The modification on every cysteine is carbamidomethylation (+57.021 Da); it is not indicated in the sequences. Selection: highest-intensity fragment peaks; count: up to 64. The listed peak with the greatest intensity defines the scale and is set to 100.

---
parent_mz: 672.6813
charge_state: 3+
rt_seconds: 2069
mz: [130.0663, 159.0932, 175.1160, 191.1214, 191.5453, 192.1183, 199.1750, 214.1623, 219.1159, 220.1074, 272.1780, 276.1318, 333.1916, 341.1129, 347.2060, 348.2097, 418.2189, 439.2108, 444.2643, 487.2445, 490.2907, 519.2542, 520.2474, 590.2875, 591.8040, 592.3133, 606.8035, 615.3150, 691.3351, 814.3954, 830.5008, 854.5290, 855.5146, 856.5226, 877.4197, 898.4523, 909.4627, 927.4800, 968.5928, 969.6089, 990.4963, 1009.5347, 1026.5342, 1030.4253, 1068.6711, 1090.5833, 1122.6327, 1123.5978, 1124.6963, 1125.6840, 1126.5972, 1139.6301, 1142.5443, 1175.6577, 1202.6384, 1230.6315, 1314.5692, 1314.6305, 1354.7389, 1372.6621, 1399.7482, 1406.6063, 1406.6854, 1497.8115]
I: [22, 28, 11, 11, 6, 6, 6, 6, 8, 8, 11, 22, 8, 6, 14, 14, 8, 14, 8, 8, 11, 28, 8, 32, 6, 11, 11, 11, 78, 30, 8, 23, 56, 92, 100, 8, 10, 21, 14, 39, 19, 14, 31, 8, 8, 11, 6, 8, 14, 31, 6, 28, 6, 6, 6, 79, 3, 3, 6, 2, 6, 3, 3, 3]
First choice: ENDLDKVIVLWTANTER
Posterior probability: 0.90
Not ruled out: none in contention
Modified residues: none
Theoretical neutral mass: 2015.0324 Da
Precursor mass error: -5.1 ppm
Explained intensity: 41%
Bonds covered: 8 of 16
Identified fragments: 877.4197 is y7, 691.3351 is y6, 590.2875 is y5, 1026.5342 is b9, 814.3954 is b7, 159.0932 is Imm-W, 519.2542 is y4, 1139.6301 is b10, 927.4800 is b8, 990.4963 is y8, 439.2108 is y7^2, 1009.5347 is b9-17, 175.1160 is y1, 909.4627 is b8-18, 487.2445 is y8-17^2, 341.1129 is b3-18, 1202.6384 is y10, 1497.8115 is b13

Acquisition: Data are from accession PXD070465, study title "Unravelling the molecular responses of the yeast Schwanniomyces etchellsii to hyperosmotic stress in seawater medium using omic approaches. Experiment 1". Recorded for this sample: organism: Schwanniomyces etchellsii; strain: CECT 11406; material: yeast cells. The proteins were cleaved with trypsin. Spectrometer: TripleTOF 6600+.